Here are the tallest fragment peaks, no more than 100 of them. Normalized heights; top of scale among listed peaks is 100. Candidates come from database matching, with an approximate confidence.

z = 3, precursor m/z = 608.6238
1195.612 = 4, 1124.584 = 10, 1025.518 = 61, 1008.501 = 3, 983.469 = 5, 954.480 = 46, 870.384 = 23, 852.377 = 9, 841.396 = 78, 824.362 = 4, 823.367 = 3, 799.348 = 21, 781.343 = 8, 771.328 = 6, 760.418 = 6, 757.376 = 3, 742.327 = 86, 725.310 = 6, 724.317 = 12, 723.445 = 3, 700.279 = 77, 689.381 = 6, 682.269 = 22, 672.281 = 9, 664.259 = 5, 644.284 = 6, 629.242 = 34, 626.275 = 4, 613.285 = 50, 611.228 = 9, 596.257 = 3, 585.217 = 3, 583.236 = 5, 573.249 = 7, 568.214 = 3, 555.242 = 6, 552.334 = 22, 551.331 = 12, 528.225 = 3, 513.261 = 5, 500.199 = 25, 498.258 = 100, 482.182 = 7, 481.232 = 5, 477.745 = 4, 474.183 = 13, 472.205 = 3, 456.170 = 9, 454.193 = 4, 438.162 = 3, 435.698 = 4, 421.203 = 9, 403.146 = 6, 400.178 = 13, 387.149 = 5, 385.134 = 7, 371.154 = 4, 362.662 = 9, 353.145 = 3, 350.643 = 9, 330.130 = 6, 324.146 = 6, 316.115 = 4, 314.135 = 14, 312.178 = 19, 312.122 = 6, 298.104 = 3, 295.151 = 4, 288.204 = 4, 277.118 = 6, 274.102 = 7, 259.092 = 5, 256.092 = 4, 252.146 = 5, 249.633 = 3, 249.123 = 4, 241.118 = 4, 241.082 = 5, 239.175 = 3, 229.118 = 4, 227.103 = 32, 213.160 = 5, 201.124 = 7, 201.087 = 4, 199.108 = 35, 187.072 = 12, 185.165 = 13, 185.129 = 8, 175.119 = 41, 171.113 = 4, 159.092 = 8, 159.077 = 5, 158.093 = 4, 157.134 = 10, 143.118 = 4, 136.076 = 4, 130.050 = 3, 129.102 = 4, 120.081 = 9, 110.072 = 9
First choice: PESGEEAVALVEDWHR
Conf.: high
Mods: none | Molecular formula: C79H118N22O28 | Monoisotopic mass: 1822.8486 Da | Error: +0.5 ppm | Matched intensity: 82% | Bond coverage: 14 of 15 | Protein: Zinc finger and SCAN domain-containing protein 20 (ZSCAN20, P17040) | Residues: 116-131 | Taxon: Homo sapiens
Annotated peaks: [(175.119, "y1"), (312.178, "y2"), (498.258, "y3"), (249.633, "y3++"), (613.285, "y4"), (742.327, "y5"), (841.396, "y6"), (421.203, "y6++"), (954.480, "y7"), (477.745, "y7++"), (1025.518, "y8"), (513.261, "y8++"), (1124.584, "y9"), (227.103, "b2"), (314.135, "b3"), (371.154, "b4"), (500.199, "b5"), (629.242, "b6"), (700.279, "b7"), (799.348, "b8"), (870.384, "b9"), (983.469, "b10"), (158.093, "y1-NH3"), (295.151, "y2-NH3"), (481.232, "y3-NH3"), (241.118, "y3-NH3++"), (596.257, "y4-NH3"), (724.317, "y5-H2O"), (362.662, "y5-H2O++"), (824.362, "y6-NH3"), (353.145, "b4-H2O"), (611.228, "b6-H2O"), (682.269, "b7-H2O"), (781.343, "b8-H2O"), (852.377, "b9-H2O"), (199.108, "a2"), (472.205, "a5"), (672.281, "a7"), (143.118, "int AV-CO"), (157.134, "int AL-CO"), (159.077, "int GE-CO"), (171.113, "int AV"), (185.129, "int AL"), (185.165, "int LV-CO"), (187.072, "int GE"), (201.087, "int EA"), (201.124, "int VE-CO"), (213.160, "int LV"), (229.118, "int VE"), (241.082, "int EE-H2O"), (256.092, "int ESG-H2O"), (259.092, "int EE"), (274.102, "int ESG"), (298.104, "int GEE-H2O"), (312.122, "int EEA-H2O"), (316.115, "int GEE"), (324.146, "int WH"), (330.130, "int EEA"), (387.149, "int GEEA"), (403.146, "int ESGE"), (568.214, "int EDWH"), (110.072, "imm(H)"), (159.092, "imm(W)")]

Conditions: The sample analysed here came from Homo sapiens. Frag. method: HCD.